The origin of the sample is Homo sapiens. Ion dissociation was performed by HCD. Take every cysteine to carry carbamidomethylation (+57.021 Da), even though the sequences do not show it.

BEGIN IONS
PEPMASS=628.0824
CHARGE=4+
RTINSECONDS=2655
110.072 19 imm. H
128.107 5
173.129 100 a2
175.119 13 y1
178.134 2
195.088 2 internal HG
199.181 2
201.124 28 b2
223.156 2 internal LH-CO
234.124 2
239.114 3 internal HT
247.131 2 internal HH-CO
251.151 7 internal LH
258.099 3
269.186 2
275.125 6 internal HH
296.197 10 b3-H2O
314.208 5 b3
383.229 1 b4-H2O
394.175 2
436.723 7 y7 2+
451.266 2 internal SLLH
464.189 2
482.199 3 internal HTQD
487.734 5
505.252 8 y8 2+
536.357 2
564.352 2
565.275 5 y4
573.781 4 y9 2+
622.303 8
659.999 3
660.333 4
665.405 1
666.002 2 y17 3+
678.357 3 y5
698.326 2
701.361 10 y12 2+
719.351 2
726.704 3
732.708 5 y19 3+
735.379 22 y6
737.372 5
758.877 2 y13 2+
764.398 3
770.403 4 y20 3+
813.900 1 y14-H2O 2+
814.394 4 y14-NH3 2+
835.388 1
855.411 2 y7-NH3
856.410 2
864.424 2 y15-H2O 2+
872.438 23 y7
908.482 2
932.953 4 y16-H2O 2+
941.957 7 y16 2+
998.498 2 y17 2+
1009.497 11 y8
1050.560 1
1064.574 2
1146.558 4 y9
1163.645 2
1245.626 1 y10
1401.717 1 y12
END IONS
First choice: SLLSLLHTQDGVVHHHGLFQDR
Posterior probability: 99%
Alternatives: none
Cleavages seen: 14 of 21; Source protein: Serine/threonine-protein kinase 40 (STK40, Q8N2I9); Position in protein: 95-116; Species: Homo sapiens; Precursor neutral mass: 2508.300 Da; Stretches of unproven order: S1-L2, S4-L5, H7-Q9, G11-V12, F19-D21